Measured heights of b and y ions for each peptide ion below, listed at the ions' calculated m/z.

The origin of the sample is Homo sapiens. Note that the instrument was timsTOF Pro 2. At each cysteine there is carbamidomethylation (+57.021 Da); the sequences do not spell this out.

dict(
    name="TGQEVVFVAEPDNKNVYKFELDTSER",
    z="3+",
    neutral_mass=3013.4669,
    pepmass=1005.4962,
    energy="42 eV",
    peaks=[
    (287.135,36,"b3"),
    (304.162,34,"y2"),
    (391.194,42,"y3"),
    (416.178,59,"b4"),
    (492.241,40,"y4"),
    (515.246,100,"b5"),
    (562.783,37,"y9 2+"),
    (607.268,27,"y5"),
    (614.314,50,"b6"),
    (644.314,26,"y10 2+"),
    (693.849,31,"y11 2+"),
    (720.352,36,"y6"),
    (761.383,36,"b7"),
    (814.899,26,"b15 2+"),
    (849.395,8,"y7"),
    (860.451,27,"b8"),
    (864.434,9,"b16 2+"),
    (871.939,40,"y14 2+"),
    (929.453,7,"y15 2+"),
    (931.488,8,"b9"),
    (977.979,44,"y16 2+"),
    (996.463,39,"y8"),
    (1010.013,46,"b18 2+"),
    (1042.500,33,"y17 2+"),
    (1060.531,21,"b10"),
    (1078.019,63,"y18 2+"),
    (1083.547,18,"b19 2+"),
    (1124.558,25,"y9"),
    (1127.553,48,"y19 2+"),
    (1148.068,8,"b20 2+"),
    (1201.087,29,"y20 2+"),
    (1204.610,26,"b21 2+"),
    (1250.621,41,"y21 2+"),
    (1262.124,17,"b22 2+"),
    (1287.622,8,"y10"),
    (1300.156,24,"y22 2+"),
    (1364.677,19,"y23 2+"),
    (1420.685,8,"b25 2+"),
    (1628.828,28,"y13")
]
)

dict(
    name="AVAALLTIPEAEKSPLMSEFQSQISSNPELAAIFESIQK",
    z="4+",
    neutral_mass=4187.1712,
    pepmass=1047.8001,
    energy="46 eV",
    peaks=[
    (242.150,100,"b3"),
    (275.171,36,"y2"),
    (313.187,57,"b4"),
    (388.255,17,"y3"),
    (426.271,87,"b5"),
    (475.287,51,"y4"),
    (503.782,35,"y9 2+"),
    (539.355,60,"b6"),
    (604.330,73,"y5"),
    (640.403,36,"b7"),
    (673.372,73,"y12 2+"),
    (751.398,76,"y6"),
    (753.487,21,"b8"),
    (864.483,19,"y7"),
    (935.520,16,"y8"),
    (1006.557,17,"y9"),
    (1119.641,63,"y10"),
    (1221.633,52,"b23 2+"),
    (1345.736,60,"y12"),
    (1491.842,44,"b15")
]
)